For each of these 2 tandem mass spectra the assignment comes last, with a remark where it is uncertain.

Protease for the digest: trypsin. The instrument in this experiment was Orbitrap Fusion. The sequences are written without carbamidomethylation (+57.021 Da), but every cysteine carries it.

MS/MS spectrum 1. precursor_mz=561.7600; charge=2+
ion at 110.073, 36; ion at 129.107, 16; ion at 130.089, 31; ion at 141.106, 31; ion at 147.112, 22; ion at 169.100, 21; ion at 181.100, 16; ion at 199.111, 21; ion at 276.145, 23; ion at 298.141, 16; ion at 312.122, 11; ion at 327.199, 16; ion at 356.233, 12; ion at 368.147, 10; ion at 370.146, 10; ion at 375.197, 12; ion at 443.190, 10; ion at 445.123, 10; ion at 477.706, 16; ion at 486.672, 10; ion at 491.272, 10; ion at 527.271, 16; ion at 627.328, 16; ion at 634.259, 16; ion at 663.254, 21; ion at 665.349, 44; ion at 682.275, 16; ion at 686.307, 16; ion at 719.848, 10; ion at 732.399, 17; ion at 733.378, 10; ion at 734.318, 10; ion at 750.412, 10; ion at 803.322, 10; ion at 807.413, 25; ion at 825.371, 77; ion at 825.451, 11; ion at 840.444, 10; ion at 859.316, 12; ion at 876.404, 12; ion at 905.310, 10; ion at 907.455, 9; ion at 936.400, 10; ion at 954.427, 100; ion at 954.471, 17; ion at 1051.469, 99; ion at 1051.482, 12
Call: APECFEIEK (confidence 99%)
Modifications: only the fixed ones
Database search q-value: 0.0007
Stretches of unproven order: F5-E8
Fragment matches:
mz,ion
147.112,y1
169.100,b2
298.141,b3
665.349,y5
825.371,y6
936.400,y7-H2O
954.427,y7
1051.482,y8

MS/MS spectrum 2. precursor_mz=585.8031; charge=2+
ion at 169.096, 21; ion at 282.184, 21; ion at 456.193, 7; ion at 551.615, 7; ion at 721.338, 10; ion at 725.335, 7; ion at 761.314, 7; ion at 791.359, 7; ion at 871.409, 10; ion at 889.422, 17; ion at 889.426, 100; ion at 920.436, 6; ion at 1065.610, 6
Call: PALPAGTEDTAK (confidence 75%); anything else (confidence 25%)
Fragment matches:
mz,ion
169.096,b2
282.184,b3
721.338,y7
871.409,y9-H2O
889.426,y9